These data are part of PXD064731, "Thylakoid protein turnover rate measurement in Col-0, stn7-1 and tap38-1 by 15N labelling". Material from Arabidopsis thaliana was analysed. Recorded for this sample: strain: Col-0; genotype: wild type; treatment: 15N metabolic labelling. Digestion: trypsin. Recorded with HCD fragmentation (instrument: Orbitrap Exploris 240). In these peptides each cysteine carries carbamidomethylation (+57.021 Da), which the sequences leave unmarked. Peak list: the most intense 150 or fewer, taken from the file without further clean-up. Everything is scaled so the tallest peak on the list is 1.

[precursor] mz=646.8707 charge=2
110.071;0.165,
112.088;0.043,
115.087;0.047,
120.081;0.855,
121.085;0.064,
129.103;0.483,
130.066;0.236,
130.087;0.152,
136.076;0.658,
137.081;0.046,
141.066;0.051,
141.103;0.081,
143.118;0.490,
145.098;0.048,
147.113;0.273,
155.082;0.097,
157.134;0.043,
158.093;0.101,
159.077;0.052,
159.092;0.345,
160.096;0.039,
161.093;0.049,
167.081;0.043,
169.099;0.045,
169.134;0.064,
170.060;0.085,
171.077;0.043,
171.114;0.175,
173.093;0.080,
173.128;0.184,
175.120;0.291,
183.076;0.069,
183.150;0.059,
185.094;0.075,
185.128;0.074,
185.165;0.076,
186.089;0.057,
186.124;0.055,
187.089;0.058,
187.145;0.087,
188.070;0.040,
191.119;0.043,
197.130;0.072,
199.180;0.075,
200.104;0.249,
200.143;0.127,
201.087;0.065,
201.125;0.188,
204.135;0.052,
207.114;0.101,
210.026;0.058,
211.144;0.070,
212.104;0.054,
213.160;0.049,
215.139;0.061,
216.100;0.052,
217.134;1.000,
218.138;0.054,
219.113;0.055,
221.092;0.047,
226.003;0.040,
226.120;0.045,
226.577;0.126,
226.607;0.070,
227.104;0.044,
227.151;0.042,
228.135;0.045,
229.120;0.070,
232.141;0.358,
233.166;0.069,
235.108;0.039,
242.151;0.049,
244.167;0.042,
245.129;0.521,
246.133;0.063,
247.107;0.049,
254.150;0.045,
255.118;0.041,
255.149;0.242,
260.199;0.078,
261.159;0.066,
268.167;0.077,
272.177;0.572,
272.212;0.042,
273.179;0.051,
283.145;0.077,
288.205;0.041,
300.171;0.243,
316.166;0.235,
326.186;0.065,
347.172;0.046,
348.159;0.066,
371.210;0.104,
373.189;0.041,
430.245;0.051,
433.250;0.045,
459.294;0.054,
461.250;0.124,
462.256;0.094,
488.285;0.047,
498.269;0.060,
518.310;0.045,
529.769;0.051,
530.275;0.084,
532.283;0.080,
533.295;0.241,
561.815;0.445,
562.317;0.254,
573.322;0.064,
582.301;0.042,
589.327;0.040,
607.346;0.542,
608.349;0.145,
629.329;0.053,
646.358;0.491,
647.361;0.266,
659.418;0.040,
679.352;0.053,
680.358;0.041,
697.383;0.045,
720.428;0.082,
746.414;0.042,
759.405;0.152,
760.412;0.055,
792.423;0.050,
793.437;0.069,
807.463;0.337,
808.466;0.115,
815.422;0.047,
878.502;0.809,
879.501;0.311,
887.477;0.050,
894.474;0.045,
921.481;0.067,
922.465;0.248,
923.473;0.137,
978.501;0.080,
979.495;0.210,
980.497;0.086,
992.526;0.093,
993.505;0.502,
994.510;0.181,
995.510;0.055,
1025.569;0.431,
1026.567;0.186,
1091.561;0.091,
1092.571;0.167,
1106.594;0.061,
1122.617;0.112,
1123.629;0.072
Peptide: GIPFASLPSYLK
Confidence: 99%
Mods: none | Monoisotopic mass: 1291.7176 Da | Mass error: +7.1 ppm | Precursor neutral mass: 1291.727 Da | Residues whose order the peaks leave open: G1-I2, P8-Y10
Assignments: 147.113 is y1 +K | 260.199 is y2 +L | 607.346 is y5 +PSY | 720.428 is y6 +L | 807.463 is y7 +S | 878.502 is y8 +A | 1025.569 is y9 +F | 1122.617 is y10 +P | 561.815 is y10^2+ | 171.114 is b2 +GI | 268.167 is b3 +P | 129.103 is y1-H2O | 130.087 is y1-NH3 | 589.327 is y5-H2O | 143.118 is a2 | 316.166 is internal PFA | 348.159 is internal PSY | 120.081 is imm. F | 136.076 is imm. Y | 121.085 is imm. F iso1 | 137.081 is imm. Y iso1 | 562.317 is y10^2+ iso1 | 608.349 is y5 iso1 | 808.466 is y7 iso1 | 879.501 is y8 iso1 | 1026.567 is y9 iso1 | 1123.629 is y10 iso1